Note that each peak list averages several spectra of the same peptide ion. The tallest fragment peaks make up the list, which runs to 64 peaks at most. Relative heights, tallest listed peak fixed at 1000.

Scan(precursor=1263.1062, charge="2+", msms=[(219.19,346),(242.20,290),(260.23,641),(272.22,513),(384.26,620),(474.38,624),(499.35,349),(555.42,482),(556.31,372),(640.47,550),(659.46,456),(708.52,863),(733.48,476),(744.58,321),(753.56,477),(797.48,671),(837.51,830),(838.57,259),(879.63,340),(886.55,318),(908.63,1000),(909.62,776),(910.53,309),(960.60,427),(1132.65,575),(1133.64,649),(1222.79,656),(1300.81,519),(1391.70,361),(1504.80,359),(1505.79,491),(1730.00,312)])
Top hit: M[+15.9949]VHNGIEYGDMQLIAEAYDVLK
Conf.: 98%
Modifications: oxidation on M1
Molecular formula: C111H173N27O36S2
Calculated monoisotopic mass: 2524.1978 Da
Fragment assignments:
260.23 → y2
474.38 → y4
708.52 → y6
837.51 → y7
908.63 → y8
384.26 → b3
555.42 → b5
797.48 → b7
960.60 → b8
1132.65 → b10
1391.70 → b12
1504.80 → b13
1133.64 → b20^2
242.20 → y2-H2O
219.19 → a2
640.47 → a6
838.57 → y7 13C

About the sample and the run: The specimen is from Zea mays. Fragmentation type: HCD. MS2 resolution: low (0.5 m/z tolerance).